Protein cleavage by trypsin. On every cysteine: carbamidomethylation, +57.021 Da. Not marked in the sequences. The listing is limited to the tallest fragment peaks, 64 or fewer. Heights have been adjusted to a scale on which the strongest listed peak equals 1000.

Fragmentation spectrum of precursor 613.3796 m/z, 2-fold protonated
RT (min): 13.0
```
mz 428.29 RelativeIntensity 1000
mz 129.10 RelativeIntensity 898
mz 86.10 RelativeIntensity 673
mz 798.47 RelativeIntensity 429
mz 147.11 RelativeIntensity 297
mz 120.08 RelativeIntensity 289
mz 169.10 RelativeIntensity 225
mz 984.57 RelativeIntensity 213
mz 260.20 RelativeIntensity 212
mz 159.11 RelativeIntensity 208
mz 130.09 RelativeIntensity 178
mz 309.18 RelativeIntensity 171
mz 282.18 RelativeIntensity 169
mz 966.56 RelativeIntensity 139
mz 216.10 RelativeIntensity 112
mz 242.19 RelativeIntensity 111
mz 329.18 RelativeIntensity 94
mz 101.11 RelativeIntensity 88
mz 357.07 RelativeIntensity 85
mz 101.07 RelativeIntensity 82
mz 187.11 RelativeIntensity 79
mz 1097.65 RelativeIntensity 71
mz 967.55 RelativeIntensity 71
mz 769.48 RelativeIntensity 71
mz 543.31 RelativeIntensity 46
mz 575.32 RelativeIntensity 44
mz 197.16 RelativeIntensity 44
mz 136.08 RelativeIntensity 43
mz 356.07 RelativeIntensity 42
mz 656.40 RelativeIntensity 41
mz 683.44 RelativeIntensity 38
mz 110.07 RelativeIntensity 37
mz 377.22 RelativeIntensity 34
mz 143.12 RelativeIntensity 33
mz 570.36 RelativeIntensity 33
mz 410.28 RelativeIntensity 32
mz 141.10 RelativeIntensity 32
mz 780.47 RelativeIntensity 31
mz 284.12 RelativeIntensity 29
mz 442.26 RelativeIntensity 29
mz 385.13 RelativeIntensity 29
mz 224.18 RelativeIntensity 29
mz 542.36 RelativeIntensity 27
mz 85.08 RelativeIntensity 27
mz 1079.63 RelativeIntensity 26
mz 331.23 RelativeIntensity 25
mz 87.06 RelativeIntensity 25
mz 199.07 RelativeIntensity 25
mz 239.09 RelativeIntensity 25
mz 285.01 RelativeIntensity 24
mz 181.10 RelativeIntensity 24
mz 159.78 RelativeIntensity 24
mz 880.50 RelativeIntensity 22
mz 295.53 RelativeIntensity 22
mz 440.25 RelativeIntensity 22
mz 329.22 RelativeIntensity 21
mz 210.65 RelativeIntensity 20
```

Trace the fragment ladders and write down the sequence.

Charge 2+ and m/z 613.3796 put the neutral mass of the precursor at 1224.745 Da.

y series, read from the C-terminus, beginning at water plus a proton (19.018):
y1 147.11: +128.09 = K
y2 260.20: +113.09 = L/I
y3 331.23: +71.03 = A
y4 428.29: +97.06 = P
y5 543.31: +115.02 = D
y6 656.40: +113.09 = L/I
y7 769.48: +113.08 = L/I
y9 984.57: +215.09 = a gap that may be N + T, or Q + S (this step gives no order)
y10 1097.65: +113.08 = L/I
MH+ exceeds the last y ion by 128.10, corresponding to K

b ions, from the N-terminus, starting at a proton (1.007):
b2 242.19: +241.18 = a gap that may be K + L/I (this step gives no order)
b3 329.22: +87.03 = S
b5 570.36: +241.14 = a gap that may be L/I + Q (this step gives no order)
b6 683.44: +113.08 = L/I
b7 798.47: +115.03 = D
b9 966.56: +168.09 = a gap that may be A + P (this step gives no order)
b10 1079.63: +113.07 = L/I
(MH+ - H2O) less the final b ion: 128.11 = K

From b 329.22, y 769.48 and the neutral mass: 128.06 = Q

The peptide assignment is KLSQLIDPAIK, for which the calculated mass is 1224.744 Da. Telling L from I takes more than these masses.

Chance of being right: 0.99
Annotation: 428.29 = y4, 129.10 = y1-H2O, 86.10 = Imm-L/I, 798.47 = b7, 147.11 = y1, 169.10 = PA internal, 984.57 = y9, 260.20 = y2, 130.09 = y1-NH3, 282.18 = PAI internal, 966.56 = b9, 216.10 = SQ internal, 242.19 = b2, 329.18 = LSQ internal, 101.11 = a1, 101.07 = Imm-Q, 1097.65 = y10, 967.55 = y9-NH3, 769.48 = y7, 543.31 = y5, 656.40 = y6, 683.44 = b6, 570.36 = b5, 410.28 = y4-H2O, 141.10 = PA-CO internal, 780.47 = b7-H2O, 284.12 = DPA internal, 442.26 = LSQL internal, 224.18 = b2-H2O, 542.36 = a5, 1079.63 = b10, 331.23 = y3, 440.25 = b4-NH3, 329.22 = b3